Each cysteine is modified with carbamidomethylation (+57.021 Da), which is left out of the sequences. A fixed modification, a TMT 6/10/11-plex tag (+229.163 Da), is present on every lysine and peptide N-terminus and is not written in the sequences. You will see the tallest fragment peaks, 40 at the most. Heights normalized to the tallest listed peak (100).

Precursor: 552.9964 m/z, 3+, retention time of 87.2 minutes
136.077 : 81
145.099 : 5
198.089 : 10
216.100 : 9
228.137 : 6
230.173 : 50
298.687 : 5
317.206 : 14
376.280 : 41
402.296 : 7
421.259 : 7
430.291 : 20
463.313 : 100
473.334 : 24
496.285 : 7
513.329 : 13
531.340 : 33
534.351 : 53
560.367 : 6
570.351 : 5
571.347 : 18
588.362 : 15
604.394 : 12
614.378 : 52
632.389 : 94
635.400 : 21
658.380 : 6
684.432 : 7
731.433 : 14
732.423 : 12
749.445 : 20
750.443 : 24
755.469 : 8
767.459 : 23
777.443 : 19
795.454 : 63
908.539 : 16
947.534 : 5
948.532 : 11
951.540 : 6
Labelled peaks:
376.280  y1
463.313  y2
534.351  y3
635.400  y4
749.445  y5
317.206  b1
430.291  b2
531.340  b3
632.389  b4
795.454  b5
908.539  b6
731.433  y5-H2O
732.423  y5-NH3
513.329  b3-H2O
614.378  b4-H2O
777.443  b5-H2O
402.296  a2
604.394  a4
767.459  a5
198.089  internal NT-H2O
216.100  internal NT
228.137  internal LN
136.077  imm Y
230.173  intact tag
Peptide call: SLTTYLNTASK (confident)
Modifications: only the fixed ones
Molecular formula: C68[13C]8H127N15[15N]2O23
Theoretical neutral mass: 1655.9500 Da
Intensity explained: 83%
Bonds covered: 10 of 10
Source protein: Hydantoinase/oxoprolinase (Dhaf_2734, B8FWE8)
Residues: 180-190
Species: Desulfitobacterium hafniense
Neutral mass: 1655.967 Da
Order taken from the database: none

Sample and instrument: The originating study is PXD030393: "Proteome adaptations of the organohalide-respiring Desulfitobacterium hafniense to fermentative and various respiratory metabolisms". The sample under study is from Desulfitobacterium hafniense DCB-2. Conditions of this sample: strain: DCB-2; material: cells; extract: OFF-Gel peptide fraction; fraction: 12. The digesting enzyme was trypsin. How were the spectra acquired? On Orbitrap Fusion Lumos, using HCD.